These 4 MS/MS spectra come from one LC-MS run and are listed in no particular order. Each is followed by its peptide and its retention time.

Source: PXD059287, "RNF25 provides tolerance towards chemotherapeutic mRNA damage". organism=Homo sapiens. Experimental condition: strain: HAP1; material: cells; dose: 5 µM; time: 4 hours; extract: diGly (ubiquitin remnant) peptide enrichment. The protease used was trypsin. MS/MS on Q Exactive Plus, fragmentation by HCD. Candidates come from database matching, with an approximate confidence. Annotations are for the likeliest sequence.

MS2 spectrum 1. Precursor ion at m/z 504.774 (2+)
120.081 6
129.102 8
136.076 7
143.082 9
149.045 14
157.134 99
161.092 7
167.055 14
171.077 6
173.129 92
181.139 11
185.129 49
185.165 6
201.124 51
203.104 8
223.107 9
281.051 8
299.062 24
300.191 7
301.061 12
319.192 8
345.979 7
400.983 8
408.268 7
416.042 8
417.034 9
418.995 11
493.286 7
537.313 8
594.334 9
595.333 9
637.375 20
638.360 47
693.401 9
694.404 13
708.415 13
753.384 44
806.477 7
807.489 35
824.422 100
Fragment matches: a2 = 157.134, y1 = 181.139, b2 = 185.129, y3 = 408.268, y4 = 537.313, y5 = 638.360, y6 = 753.384, y7 = 824.422
Best candidate: ALADTENLR[Label:13C(6)]
P(correct): 99%
Other possibilities: none
Recorded at 31.1 min

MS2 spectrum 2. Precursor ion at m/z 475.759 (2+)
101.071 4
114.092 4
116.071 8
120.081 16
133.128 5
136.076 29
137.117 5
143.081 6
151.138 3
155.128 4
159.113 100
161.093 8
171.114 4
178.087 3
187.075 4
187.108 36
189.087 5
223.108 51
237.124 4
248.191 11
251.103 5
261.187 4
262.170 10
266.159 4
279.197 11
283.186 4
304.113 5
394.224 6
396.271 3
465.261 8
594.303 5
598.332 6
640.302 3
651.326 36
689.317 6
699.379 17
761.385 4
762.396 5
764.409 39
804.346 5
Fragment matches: imm(Q) = 101.071, y1-H2O = 133.128, y1 = 151.138, a2 = 159.113, int LG = 171.114, b2 = 187.108, y2-H2O = 261.187, y2-NH3 = 262.170, y2 = 279.197, y3 = 394.224, y4 = 465.261, y5 = 594.303, y6 = 651.326, y7 = 764.409
Best candidate: SVLGEADQK[Label:2H(4)]
P(correct): 99%
Other possibilities: none
Recorded at 25.3 min

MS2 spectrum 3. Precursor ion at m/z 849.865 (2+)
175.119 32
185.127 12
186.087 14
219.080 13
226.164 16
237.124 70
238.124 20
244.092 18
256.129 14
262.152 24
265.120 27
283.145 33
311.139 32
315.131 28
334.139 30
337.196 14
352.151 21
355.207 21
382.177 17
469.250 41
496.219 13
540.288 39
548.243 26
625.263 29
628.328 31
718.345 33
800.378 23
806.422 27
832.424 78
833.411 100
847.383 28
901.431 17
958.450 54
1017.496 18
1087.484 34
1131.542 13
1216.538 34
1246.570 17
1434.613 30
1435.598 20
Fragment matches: y1 = 185.127, a2 = 237.124, b2 = 265.120, b3-H2O = 334.139, b3 = 352.151, y5 = 628.328, y7 = 800.378, y8 = 901.431, y9 = 958.450, y10 = 1087.484, y11 = 1216.538, y13 = 1434.613
Best candidate: TYSMEEGTGDSENLR[Label:13C(6)15N(4)]
P(correct): 99%
Other possibilities: none
Recorded at 35.2 min

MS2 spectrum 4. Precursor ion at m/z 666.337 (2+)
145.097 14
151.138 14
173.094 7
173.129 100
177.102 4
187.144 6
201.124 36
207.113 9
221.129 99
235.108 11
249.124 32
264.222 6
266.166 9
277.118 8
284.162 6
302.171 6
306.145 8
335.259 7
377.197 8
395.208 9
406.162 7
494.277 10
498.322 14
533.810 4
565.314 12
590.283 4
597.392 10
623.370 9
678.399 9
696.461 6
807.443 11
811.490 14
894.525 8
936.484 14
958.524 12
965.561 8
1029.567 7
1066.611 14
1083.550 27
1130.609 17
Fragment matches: y1 = 151.138, a2 = 221.129, b2 = 249.124, y2 = 266.166, int FE = 277.118, y3-H2O = 377.197, y3 = 395.208, int FEE = 406.162, y4 = 494.277, y5 = 565.314, y6 = 678.399, y7 = 807.443, y8 = 936.484, y9 = 1083.550
Best candidate: TFFEELAVEDK[Label:2H(4)]
P(correct): 99%
Other possibilities: none
Recorded at 61.9 min